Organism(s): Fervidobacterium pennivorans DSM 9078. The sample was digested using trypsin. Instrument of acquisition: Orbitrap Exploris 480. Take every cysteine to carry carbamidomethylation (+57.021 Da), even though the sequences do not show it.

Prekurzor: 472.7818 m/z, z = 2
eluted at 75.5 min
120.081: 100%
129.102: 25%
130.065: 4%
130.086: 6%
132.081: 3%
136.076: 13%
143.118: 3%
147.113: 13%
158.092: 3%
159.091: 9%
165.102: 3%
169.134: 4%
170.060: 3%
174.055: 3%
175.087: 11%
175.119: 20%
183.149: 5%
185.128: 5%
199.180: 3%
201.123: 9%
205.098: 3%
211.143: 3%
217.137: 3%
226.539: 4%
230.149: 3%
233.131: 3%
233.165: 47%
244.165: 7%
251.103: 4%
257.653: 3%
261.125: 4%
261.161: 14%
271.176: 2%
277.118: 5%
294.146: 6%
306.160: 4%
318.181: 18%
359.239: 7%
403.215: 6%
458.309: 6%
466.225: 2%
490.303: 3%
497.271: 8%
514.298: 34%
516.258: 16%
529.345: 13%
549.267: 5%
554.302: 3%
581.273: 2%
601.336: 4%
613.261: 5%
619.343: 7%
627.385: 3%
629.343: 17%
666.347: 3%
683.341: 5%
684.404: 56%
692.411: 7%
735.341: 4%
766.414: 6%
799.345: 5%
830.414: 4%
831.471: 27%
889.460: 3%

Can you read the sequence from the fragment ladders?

From precursor m/z 472.7818 and charge 2+, the neutral mass comes to 943.549 Da.

Reading the y ions from the C-terminus, with water plus a proton (19.018) as the start:
y1 175.119: +156.101 = R
y(n) 514.298: +339.179 = a gap (residues unknown)
y(n) 627.385: +113.087 = L/I
y(n) 684.404: +57.019 = G
y(n) 831.471: +147.067 = F
The whole peptide (MH+) lies 113.09 above the last y ion, matching L/I

Stepping through the b ions from the N-terminus, beginning from a proton (1.007):
b2 261.161: +260.154 = a gap that could be F + L/I
b3 318.181: +57.020 = G

Combined: LFGL[339.179 Da]R. These steps give only the mass of each gap. L is written for L/I.

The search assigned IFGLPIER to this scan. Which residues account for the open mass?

339.179 = PIE (calculated 339.179)
The peptide's calculated mass is 943.549 Da.

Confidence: 98%
Fragment ions: 120.081 (imm. F), 684.404 (y6), 233.165 (a2), 514.298 (y4), 831.471 (y7), 175.119 (y1), 318.181 (b3), 261.161 (b2), 497.271 (y4-NH3), 183.149 (internal LP-CO), 211.143 (internal LP), 158.092 (y1-NH3), 257.653 (y4 2+), 627.385 (y5), 205.098 (internal FG)